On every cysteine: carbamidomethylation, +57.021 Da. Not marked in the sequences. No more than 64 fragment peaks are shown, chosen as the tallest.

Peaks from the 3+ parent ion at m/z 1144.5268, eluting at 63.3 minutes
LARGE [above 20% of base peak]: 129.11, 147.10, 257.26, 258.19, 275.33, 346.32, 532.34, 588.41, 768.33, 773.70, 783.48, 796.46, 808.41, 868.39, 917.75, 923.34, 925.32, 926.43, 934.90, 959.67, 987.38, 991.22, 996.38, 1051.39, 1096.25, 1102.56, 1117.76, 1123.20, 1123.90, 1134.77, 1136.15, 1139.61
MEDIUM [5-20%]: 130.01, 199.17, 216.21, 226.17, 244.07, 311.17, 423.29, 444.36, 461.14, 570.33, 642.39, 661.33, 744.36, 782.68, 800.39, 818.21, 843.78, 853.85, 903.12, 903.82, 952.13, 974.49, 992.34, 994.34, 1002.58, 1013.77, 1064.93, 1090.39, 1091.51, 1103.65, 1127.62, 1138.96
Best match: ENSQEAHEAIRPSDVAVM[Oxidation]AESLKDM[Oxidation]EADAQK, 70%; or ENSQEAHEAIRPSDVSVMAESLKDM[Oxidation]EADAQK, 25%
More than one sequence is compatible with the scan.
Precursor neutral mass: 3430.559 Da
Ion assignments, assuming the first: y1 (147.10), a2 (216.21), b2-18 (226.17), b2 (244.07), y2-18 (257.26), y2-17 (258.19), y2 (275.33), y3 (346.32), y4-17 (444.36), y4 (461.14), y5 (532.34), b5-18 (570.33), b5 (588.41), b6-17 (642.39), y6 (661.33), b7 (796.46), y7 (808.41), b16^2 (868.39), b17^2 (917.75), y8 (923.34), b8 or y25^3 (925.32), y17^2 (934.90), b18^2 (991.22), b9 (996.38), y9 (1051.39), b21^2 (1134.77), p-18^3 (1138.96)

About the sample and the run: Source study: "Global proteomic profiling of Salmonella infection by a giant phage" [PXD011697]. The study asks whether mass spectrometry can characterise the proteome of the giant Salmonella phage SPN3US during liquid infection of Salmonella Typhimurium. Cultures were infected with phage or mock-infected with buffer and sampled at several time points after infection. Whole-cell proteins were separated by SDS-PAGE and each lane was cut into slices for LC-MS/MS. Sample details: organism: Salmonella enterica serovar Typhimurium; material: cells; medium: M9CA medium with glucose. Protease for the digest: trypsin. Note that the instrument was Orbitrap Fusion Lumos. Fragment m/z values are accurate only to about 0.5.